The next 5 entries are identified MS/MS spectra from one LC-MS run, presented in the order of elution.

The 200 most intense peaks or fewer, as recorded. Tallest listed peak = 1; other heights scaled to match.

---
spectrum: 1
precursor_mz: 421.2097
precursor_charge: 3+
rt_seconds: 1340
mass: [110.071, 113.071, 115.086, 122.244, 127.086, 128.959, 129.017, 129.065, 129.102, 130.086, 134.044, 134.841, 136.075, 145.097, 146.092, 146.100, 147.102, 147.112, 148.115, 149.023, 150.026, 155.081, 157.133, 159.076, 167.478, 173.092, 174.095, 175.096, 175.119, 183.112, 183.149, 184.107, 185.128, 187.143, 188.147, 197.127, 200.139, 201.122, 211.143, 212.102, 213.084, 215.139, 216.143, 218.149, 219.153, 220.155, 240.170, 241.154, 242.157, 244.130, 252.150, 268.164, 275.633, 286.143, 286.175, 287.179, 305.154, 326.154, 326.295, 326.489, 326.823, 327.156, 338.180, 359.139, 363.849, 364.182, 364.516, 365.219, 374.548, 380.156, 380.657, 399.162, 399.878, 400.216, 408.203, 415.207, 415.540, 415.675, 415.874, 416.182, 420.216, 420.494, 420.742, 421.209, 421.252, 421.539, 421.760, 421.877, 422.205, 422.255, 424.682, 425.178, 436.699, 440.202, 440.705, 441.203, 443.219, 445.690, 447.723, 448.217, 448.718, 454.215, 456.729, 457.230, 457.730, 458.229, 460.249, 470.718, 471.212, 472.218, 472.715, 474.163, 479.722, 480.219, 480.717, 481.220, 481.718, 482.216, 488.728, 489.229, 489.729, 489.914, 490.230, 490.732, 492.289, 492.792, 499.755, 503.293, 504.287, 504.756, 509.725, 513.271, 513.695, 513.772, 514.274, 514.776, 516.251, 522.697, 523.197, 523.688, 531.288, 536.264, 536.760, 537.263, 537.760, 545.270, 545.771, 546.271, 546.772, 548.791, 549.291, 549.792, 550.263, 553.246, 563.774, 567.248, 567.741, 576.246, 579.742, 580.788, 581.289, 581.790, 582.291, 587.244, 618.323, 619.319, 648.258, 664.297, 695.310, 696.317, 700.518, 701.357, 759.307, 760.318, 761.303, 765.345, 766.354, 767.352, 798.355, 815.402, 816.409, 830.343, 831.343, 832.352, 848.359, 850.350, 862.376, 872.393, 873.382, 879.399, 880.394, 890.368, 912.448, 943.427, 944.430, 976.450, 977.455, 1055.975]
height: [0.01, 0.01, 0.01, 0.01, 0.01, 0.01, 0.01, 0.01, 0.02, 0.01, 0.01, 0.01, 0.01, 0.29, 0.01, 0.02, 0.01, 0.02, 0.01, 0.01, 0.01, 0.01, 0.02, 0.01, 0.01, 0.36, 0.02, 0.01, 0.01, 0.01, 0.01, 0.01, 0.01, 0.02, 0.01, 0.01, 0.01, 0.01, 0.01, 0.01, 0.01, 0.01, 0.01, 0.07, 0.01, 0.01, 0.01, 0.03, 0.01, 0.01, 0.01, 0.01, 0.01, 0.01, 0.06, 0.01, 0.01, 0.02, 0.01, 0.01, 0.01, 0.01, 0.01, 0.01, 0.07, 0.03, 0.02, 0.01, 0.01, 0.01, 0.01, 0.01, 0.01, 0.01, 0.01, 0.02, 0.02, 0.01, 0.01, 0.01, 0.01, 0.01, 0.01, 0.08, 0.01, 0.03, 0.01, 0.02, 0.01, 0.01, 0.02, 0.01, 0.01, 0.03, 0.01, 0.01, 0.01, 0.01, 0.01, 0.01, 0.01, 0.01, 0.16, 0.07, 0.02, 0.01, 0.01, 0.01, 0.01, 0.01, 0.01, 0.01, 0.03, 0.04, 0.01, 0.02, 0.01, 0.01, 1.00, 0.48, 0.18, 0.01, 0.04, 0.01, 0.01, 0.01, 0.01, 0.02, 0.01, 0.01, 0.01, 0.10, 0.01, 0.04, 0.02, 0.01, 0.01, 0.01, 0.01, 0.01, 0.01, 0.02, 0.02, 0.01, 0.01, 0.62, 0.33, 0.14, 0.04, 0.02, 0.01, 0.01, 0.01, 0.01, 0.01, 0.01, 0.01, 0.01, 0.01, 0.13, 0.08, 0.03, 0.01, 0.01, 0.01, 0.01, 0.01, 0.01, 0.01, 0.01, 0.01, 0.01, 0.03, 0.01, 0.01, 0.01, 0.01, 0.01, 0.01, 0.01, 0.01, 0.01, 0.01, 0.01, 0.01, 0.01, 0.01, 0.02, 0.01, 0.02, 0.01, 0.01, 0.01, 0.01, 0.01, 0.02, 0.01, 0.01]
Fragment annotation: y(1)-H2O = 129.102 | y(1)-NH3 = 130.086 | a(2) = 145.097 | a(2) isotope = 146.100 | a(2) 2nd isotope = 147.102 | y(1) = 147.112 | y(1) isotope = 148.115 | b(2)-H2O = 155.081 | int(AL-CO) = 157.133 | b(2) = 173.092 | b(2) isotope = 174.095 | int(LP-CO) = 183.149 | int(PN-CO) = 184.107 | int(AL) = 185.128 | y(2)-H2O = 200.139 | y(2)-NH3 = 201.122 | int(LP) = 211.143 | int(PN) = 212.102 | y(2) = 218.149 | y(2) isotope = 219.153 | y(2) 2nd isotope = 220.155 | y(4)++ = 252.150 | b(3)-H2O = 268.164 | b(3) = 286.175 | b(3) isotope = 287.179 | y(8)+++ = 326.154 | y(8)+++ isotope = 326.489 | y(8)+++ 2nd isotope = 326.823 | y(8)+++ 3rd isotope = 327.156 | int(PNM[+15.9949]) = 359.139 | y(9)+++ = 363.849 | y(9)+++ isotope = 364.182 | y(9)+++ 2nd isotope = 364.516 | b(4)-H2O = 365.219 | p-CH4SO+++ = 399.878 | p-CH4SO+++ isotope = 400.216 | y(7)-CH4SO++ = 408.203 | p-H2O+++ = 415.207 | p-H2O+++ isotope = 415.540 | p-H2O+++ 2nd isotope = 415.874 | p+++ = 421.209 | p+++ isotope = 421.539 | p+++ 2nd isotope = 421.877 | y(7)++ = 440.202 | y(7)++ isotope = 440.705 | y(7)++ 2nd isotope = 441.203 | y(8)-CH4SO++ = 456.729 | y(8)-CH4SO++ isotope = 457.230 | y(8)-CH4SO++ 2nd isotope = 457.730 | y(8)-CH4SO++ 3rd isotope = 458.229 | int(LPNM[+15.9949]) = 472.218 | int(PNM[+15.9949]D) = 474.163 | y(8)-H2O++ = 479.722 | y(8)-NH3++ = 480.219 | y(8)-NH3++ isotope = 480.717 | y(8)-NH3++ 2nd isotope = 481.220 | y(8)-NH3++ 3rd isotope = 481.718 | y(8)++ = 488.728 | y(8)++ isotope = 489.229 | y(8)++ 2nd isotope = 489.729 | y(8)++ 3rd isotope = 490.230 | y(4) = 503.293 | y(9)-CH4SO++ = 513.271 | y(9)-CH4SO++ isotope = 513.772 | y(9)-CH4SO++ 2nd isotope = 514.274 | y(9)-CH4SO++ 3rd isotope = 514.776 | y(9)-H2O++ = 536.264 | y(9)-H2O++ isotope = 536.760 | y(9)-H2O++ 2nd isotope = 537.263 | y(9)-H2O++ 3rd isotope = 537.760 | y(9)++ = 545.270 | y(9)++ isotope = 545.771 | y(9)++ 2nd isotope = 546.271 | y(9)++ 3rd isotope = 546.772 | y(10)-CH4SO++ = 548.791 | y(10)-CH4SO++ isotope = 549.291 | y(10)-CH4SO++ 2nd isotope = 549.792 | y(10)++ = 580.788 | y(10)++ isotope = 581.289 | y(10)++ 2nd isotope = 581.790 | y(10)++ 3rd isotope = 582.291 | y(5) = 618.323 | y(6)-CH4SO = 701.357 | int(PNM[+15.9949]DRE) = 759.307 | y(7)-CH4SO = 815.402 | y(7)-CH4SO isotope = 816.409 | y(7)-NH3 = 862.376 | y(7) = 879.399 | y(8)-CH4SO = 912.448 | y(8) = 976.450 | y(8) isotope = 977.455
ID: TALPNM[+15.9949]DREAK - almost certain, 99%

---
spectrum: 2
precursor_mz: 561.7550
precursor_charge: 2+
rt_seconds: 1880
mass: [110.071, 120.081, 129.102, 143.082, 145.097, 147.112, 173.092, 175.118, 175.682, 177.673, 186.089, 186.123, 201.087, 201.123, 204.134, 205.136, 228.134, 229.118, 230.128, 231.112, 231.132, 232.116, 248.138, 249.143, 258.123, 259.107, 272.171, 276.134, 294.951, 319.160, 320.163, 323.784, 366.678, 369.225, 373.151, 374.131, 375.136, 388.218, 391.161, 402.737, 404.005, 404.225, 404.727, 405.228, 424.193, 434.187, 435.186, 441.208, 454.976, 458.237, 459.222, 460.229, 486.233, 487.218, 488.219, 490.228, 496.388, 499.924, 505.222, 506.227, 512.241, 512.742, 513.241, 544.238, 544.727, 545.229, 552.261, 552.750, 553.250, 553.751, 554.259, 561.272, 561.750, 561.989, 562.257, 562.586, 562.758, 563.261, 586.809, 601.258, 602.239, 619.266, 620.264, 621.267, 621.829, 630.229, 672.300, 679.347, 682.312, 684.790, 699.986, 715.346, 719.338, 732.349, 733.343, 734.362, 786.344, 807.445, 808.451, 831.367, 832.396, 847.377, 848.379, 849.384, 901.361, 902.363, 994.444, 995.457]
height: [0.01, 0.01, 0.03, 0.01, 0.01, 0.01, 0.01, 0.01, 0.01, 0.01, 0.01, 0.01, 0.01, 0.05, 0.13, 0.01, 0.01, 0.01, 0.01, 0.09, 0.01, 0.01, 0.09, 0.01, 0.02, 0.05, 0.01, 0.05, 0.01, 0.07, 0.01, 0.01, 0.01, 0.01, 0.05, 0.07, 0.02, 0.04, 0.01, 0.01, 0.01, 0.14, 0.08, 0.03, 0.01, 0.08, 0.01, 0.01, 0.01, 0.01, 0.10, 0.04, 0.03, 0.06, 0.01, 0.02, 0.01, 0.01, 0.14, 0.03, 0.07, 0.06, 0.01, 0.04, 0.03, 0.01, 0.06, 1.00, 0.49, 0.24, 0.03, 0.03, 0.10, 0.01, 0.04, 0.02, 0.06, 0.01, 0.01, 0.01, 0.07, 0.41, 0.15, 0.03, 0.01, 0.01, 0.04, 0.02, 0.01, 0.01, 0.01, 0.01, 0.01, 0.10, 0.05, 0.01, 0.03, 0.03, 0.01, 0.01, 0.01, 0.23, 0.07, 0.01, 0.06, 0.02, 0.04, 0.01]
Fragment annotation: immonium F = 120.081 | y(1)-H2O = 129.102 | y(1) = 147.112 | y(2)-H2O = 186.123 | int(N[+0.9840]I-CO) = 201.123 | y(2) = 204.134 | y(2) isotope = 205.136 | int(IN) = 228.134 | int(N[+0.9840]I) = 229.118 | a(2) = 248.138 | a(2) isotope = 249.143 | b(2)-H2O = 258.123 | b(2)-NH3 = 259.107 | b(2) = 276.134 | y(3) = 319.160 | y(3) isotope = 320.163 | y(7)++ = 366.678 | b(3)-H2O = 373.151 | b(3)-NH3 = 374.131 | b(3)-NH3 isotope = 375.136 | b(3) = 391.161 | y(8)++ = 424.193 | y(4) = 434.187 | b(4)-H2O = 486.233 | b(4)-NH3 = 487.218 | b(4)-NH3 isotope = 488.219 | int(FN[+0.9840]IN) = 490.228 | y(5) = 505.222 | y(5) isotope = 506.227 | p-H2O++ = 552.750 | p-H2O++ isotope = 553.250 | p-H2O++ 2nd isotope = 553.751 | b(5)-NH3 = 601.258 | y(6)-NH3 = 602.239 | y(6) = 619.266 | y(6) isotope = 620.264 | y(6) 2nd isotope = 621.267 | b(6)-NH3 = 672.300 | y(7) = 732.349 | b(7)-H2O = 786.344 | y(8) = 847.377 | y(8) isotope = 848.379 | y(8) 2nd isotope = 849.384 | b(8)-H2O = 901.361 | b(8)-H2O isotope = 902.363 | y(9) = 994.444
ID: QFN[+0.9840]INADDGK - almost certain, 99%

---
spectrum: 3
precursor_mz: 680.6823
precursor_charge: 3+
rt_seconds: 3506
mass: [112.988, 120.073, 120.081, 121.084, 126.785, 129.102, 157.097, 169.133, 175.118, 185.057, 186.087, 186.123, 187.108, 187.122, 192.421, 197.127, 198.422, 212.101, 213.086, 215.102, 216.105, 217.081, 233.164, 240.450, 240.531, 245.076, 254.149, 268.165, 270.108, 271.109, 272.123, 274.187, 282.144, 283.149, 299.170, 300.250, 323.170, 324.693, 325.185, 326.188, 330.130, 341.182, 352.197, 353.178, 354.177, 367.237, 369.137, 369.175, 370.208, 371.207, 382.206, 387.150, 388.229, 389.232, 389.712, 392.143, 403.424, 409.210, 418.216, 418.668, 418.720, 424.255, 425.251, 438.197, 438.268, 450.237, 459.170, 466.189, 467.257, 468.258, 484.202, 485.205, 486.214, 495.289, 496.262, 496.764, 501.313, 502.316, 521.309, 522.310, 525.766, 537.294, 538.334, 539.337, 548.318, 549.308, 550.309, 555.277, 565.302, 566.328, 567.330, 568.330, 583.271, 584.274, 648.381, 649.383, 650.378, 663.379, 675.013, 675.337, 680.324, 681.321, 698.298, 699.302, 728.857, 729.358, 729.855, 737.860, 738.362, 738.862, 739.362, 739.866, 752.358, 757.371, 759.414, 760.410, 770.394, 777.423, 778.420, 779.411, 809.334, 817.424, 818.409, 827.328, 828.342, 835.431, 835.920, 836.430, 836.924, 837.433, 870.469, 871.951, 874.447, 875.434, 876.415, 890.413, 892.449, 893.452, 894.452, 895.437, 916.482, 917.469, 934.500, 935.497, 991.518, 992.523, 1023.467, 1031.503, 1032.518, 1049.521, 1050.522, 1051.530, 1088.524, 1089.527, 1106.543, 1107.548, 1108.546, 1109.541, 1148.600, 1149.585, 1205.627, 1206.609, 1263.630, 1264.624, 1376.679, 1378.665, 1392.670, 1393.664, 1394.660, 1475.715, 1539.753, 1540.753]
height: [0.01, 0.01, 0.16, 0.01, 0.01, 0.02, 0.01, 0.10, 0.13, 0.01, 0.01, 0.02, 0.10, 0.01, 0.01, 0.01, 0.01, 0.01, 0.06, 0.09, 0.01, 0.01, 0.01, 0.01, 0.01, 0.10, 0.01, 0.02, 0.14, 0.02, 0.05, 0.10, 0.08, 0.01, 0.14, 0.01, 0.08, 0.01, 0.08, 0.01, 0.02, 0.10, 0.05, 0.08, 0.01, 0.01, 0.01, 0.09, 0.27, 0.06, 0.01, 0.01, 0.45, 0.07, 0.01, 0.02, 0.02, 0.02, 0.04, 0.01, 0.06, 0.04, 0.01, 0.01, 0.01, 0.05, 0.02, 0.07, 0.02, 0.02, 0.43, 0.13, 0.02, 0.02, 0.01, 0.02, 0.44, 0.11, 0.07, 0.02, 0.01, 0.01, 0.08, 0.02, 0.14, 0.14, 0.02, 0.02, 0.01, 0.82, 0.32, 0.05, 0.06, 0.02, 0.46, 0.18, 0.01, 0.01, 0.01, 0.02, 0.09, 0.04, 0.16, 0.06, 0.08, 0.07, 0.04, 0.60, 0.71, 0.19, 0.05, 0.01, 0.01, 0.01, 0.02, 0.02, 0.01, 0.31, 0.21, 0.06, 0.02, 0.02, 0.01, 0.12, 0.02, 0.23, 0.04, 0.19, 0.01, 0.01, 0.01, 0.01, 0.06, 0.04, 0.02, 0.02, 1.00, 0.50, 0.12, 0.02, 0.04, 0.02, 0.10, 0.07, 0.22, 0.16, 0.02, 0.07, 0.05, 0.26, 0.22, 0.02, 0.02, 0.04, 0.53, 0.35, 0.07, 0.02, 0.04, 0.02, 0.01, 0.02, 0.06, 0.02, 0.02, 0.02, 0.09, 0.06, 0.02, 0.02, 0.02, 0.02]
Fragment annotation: immonium F = 120.081 | immonium F isotope = 121.084 | int(GV-CO) = 129.102 | int(GV) = 157.097 | int(PV-CO) = 169.133 | y(1) = 175.118 | b(2) = 186.087 | int(VD-CO) = 187.108 | int(PV) = 197.127 | int(PN[+0.9840]) = 213.086 | int(VD) = 215.102 | int(VD) isotope = 216.105 | int(DE-CO) = 217.081 | int(DE) = 245.076 | int(APV) = 268.165 | int(PN[+0.9840]G) = 270.108 | int(PN[+0.9840]G) isotope = 271.109 | int(N[+0.9840]GV) = 272.123 | y(2) = 274.187 | b(3)-NH3 = 282.144 | b(3)-NH3 isotope = 283.149 | b(3) = 299.170 | y(5)++ = 324.693 | int(DVD) = 330.130 | b(4)-H2O = 352.197 | b(4)-NH3 = 353.178 | b(4)-NH3 isotope = 354.177 | int(VPN[+0.9840]G) = 369.175 | b(4) = 370.208 | int(N[+0.9840]GVD) = 387.150 | y(3) = 388.229 | y(3) isotope = 389.232 | int(DEF) = 392.143 | int(PVPN[+0.9840]) = 409.210 | b(5)-NH3 = 450.237 | int(DVDE) = 459.170 | b(5) = 467.257 | int(PN[+0.9840]GVD) = 484.202 | int(PN[+0.9840]GVD) isotope = 485.205 | y(8)++ = 496.262 | y(8)++ isotope = 496.764 | y(4) = 501.313 | y(4) isotope = 502.316 | a(6) = 538.334 | a(6) isotope = 539.337 | b(6)-H2O = 548.318 | b(6) = 566.328 | b(6) isotope = 567.330 | b(6) 2nd isotope = 568.330 | int(PN[+0.9840]GVDV) = 583.271 | int(PN[+0.9840]GVDV) isotope = 584.274 | y(5) = 648.381 | y(5) isotope = 649.383 | b(7) = 663.379 | p-NH3+++ = 675.013 | y(13)-H2O++ = 728.857 | y(13)-H2O++ isotope = 729.358 | y(13)-H2O++ 2nd isotope = 729.855 | y(13)++ = 737.860 | y(13)++ isotope = 738.362 | y(13)++ 2nd isotope = 738.862 | y(13)++ 3rd isotope = 739.362 | y(6)-H2O = 759.414 | y(6) = 777.423 | y(6) isotope = 778.420 | b(9)-H2O = 817.424 | b(9)-NH3 = 818.409 | b(9) = 835.431 | y(15)++ = 835.920 | b(9) isotope = 836.430 | b(9) 2nd isotope = 837.433 | y(7)-H2O = 874.447 | y(7) = 892.449 | y(7) isotope = 893.452 | y(7) 2nd isotope = 894.452 | b(10)-H2O = 916.482 | b(10)-NH3 = 917.469 | b(10) = 934.500 | b(10) isotope = 935.497 | y(8) = 991.518 | y(8) isotope = 992.523 | b(11)-H2O = 1031.503 | b(11) = 1049.521 | b(11) isotope = 1050.522 | b(11) 2nd isotope = 1051.530 | y(9)-H2O = 1088.524 | y(9)-NH3 = 1089.527 | y(9) = 1106.543 | y(9) isotope = 1107.548 | y(9) 2nd isotope = 1108.546 | y(9) 3rd isotope = 1109.541 | b(12) = 1148.600 | b(14) = 1392.670 | b(14) isotope = 1393.664 | b(14) 2nd isotope = 1394.660
ID: QGLAPVPN[+0.9840]GVDVDEFINVR - almost certain, 99%

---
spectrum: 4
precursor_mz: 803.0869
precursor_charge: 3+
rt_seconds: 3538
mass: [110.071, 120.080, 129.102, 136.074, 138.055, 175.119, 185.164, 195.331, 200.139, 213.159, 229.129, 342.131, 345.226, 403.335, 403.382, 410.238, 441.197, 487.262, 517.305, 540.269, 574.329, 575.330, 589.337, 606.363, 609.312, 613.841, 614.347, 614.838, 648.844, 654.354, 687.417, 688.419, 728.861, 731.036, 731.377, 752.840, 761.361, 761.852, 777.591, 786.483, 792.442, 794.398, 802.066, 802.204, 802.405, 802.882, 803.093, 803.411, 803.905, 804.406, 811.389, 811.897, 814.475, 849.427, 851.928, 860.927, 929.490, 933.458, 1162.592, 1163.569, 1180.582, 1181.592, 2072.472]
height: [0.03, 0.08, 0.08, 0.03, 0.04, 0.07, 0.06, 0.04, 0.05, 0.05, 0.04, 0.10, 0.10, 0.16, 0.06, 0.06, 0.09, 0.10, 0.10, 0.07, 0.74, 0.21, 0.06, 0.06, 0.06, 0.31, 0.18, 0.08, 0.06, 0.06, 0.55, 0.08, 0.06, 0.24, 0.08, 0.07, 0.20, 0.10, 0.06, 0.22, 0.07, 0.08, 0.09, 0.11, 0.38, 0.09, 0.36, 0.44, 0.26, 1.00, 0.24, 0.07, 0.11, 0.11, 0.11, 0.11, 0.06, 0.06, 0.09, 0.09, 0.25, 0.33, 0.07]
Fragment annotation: immonium H = 110.071 | immonium F = 120.080 | immonium Y = 136.074 | y(1) = 175.119 | int(VL-CO) = 185.164 | int(VL) = 213.159 | int(PED) = 342.131 | y(3) = 345.226 | int(VPED) = 441.197 | y(5) = 517.305 | int(PEDVV) = 540.269 | y(6) = 574.329 | y(6) isotope = 575.330 | y(12)++ = 613.841 | y(12)++ isotope = 614.347 | y(7) = 687.417 | y(7) isotope = 688.419 | b(13)-NH3++ = 752.840 | b(13)++ = 761.361 | y(8) = 786.483 | b(10)-NH3 = 1163.569 | b(10) = 1180.582 | b(10) isotope = 1181.592
ID: FAQSLYHFSVPEDVVLGTAIGR with an M+1 precursor - highly likely, 90%

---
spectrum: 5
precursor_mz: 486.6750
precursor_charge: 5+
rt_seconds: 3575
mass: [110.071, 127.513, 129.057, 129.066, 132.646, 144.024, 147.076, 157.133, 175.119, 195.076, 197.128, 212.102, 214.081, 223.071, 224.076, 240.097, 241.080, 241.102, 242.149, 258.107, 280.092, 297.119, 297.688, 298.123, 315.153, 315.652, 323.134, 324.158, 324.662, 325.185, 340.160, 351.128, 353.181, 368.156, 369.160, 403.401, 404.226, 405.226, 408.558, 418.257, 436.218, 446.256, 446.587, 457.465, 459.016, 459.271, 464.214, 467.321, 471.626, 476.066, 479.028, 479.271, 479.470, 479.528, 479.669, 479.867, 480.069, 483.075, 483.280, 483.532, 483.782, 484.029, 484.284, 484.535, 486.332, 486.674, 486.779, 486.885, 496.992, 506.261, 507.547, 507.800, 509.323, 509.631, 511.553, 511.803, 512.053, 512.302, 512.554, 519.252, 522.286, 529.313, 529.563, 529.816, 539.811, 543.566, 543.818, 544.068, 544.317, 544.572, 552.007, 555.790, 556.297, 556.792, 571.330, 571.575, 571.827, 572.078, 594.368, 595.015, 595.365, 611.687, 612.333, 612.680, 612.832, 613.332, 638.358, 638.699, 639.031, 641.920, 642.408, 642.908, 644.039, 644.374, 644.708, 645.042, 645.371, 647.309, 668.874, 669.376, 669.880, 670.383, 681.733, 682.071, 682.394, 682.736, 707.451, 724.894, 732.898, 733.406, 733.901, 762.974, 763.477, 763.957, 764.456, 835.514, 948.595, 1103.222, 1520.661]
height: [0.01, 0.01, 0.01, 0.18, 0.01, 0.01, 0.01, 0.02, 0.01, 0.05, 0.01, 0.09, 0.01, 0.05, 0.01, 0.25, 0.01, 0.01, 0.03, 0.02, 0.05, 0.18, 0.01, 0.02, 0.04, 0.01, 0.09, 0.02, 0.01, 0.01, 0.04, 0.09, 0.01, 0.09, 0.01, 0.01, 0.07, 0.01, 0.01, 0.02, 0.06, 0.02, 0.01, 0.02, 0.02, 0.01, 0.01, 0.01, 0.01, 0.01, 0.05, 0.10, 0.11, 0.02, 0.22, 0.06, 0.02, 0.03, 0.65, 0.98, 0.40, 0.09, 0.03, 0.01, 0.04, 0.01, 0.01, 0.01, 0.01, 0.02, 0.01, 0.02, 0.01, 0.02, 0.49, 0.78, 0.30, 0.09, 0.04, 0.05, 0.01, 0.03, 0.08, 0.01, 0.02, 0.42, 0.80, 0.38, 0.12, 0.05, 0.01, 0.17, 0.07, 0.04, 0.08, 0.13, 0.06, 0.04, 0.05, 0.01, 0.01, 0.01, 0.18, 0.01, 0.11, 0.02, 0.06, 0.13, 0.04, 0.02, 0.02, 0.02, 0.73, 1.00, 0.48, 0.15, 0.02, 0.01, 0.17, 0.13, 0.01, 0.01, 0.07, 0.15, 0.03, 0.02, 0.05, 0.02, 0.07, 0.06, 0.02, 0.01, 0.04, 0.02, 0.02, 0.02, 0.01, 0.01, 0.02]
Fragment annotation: immonium H = 110.071 | y(1) = 175.119 | b(2)-H2O = 240.097 | b(2)-NH3 = 241.080 | b(2)-H2O isotope = 241.102 | int(GAI) = 242.149 | b(2) = 258.107 | b(3)-H2O = 297.119 | b(3)-H2O isotope = 298.123 | y(5)-H2O++ = 315.153 | y(5)-H2O++ isotope = 315.652 | y(5)++ = 324.158 | y(5)++ isotope = 324.662 | b(4)-H2O = 368.156 | b(4)-H2O isotope = 369.160 | y(3) = 404.226 | y(3) isotope = 405.226 | y(10)+++ = 408.558 | y(11)+++ = 446.256 | y(11)+++ isotope = 446.587 | p-NH3^5 = 483.075 | p-NH3^5 isotope = 483.280 | y(8)++ = 506.261 | y(4) = 519.252 | y(9)++ = 555.790 | int(PRLVQ) = 594.368 | y(15)+++ = 611.687 | y(10)++ = 612.333 | y(10)++ isotope = 612.832 | y(10)++ 2nd isotope = 613.332 | y(16)+++ = 644.039 | y(16)+++ isotope = 644.374 | y(16)+++ 2nd isotope = 644.708 | y(16)+++ 3rd isotope = 645.042 | y(5) = 647.309 | y(11)++ = 668.874 | y(11)++ isotope = 669.376 | y(11)++ 2nd isotope = 669.880 | y(11)++ 3rd isotope = 670.383 | y(17)+++ = 681.733 | y(17)+++ isotope = 682.071 | int(PRLVQL) = 707.451 | y(12)++ = 732.898 | y(12)++ isotope = 733.406 | y(12)++ 2nd isotope = 733.901
ID: EQGAIPRLVQLLVRAHQDTQR with an M+1 precursor - highly likely, 90%

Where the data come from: Sample species: Homo sapiens. Digestion enzyme: trypsin. Spectra were acquired by HCD fragmentation.